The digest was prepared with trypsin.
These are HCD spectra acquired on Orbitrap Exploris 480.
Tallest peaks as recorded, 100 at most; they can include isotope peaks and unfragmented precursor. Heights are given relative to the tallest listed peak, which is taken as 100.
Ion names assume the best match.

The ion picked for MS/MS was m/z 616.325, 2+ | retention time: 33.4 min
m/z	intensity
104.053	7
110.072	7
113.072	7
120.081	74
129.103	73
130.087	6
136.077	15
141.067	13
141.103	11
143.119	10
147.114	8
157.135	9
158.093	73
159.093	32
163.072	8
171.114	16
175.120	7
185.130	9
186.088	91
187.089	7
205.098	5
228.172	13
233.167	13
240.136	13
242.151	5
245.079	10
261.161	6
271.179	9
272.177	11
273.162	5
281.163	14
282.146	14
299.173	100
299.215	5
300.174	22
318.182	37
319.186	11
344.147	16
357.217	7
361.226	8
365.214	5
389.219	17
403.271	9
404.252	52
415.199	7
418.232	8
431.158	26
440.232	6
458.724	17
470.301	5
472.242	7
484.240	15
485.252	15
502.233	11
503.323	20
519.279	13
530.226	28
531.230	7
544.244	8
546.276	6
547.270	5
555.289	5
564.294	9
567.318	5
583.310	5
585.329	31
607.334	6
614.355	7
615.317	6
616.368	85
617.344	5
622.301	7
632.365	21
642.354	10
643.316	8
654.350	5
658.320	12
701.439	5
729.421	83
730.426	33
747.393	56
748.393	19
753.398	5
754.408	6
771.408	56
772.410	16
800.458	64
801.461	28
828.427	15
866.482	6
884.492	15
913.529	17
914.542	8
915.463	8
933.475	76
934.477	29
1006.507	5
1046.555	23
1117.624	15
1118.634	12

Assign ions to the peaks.
158.093: a2+ | 159.093: imm W | 163.072: y2+ | 186.088: b2+ | 187.089: b2+ 13C | 271.179: a3+ | 281.163: b3-H2O+ | 282.146: b3-NH3+ | 299.173: b3+ | 300.174: b3+ 13C | 344.147: internal-DEV | 357.217: internal-EVK | 404.252: y4+ | 415.199: internal-LWD | 431.158: internal-WDE | 458.724: y8-NH3++ | 470.301: internal-EVKI | 472.242: internal-DEVK | 485.252: b4+ | 503.323: y5+ | 530.226: internal-WDEV | 531.230: internal-WDEV 13C | 544.244: internal-LWDE | 555.289: b10-NH3++ | 614.355: y6-H2O+ | 632.365: y6+ | 747.393: y7+ | 748.393: y7+ 13C | 915.463: y8-H2O+ | 933.475: y8+ | 934.477: y8+ 13C | 1046.555: y9+

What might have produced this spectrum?
NALWDEVKIGS 99%
Apparently also in the isolation window: IGFIAPLTGDVK (2+), giving 147.114: y1+ | 171.114: b2+ | 318.182: b3+ | 418.232: y4+ | 519.279: y5+ | 729.421: y7+ | 800.458: y8+ | 1117.624: y11+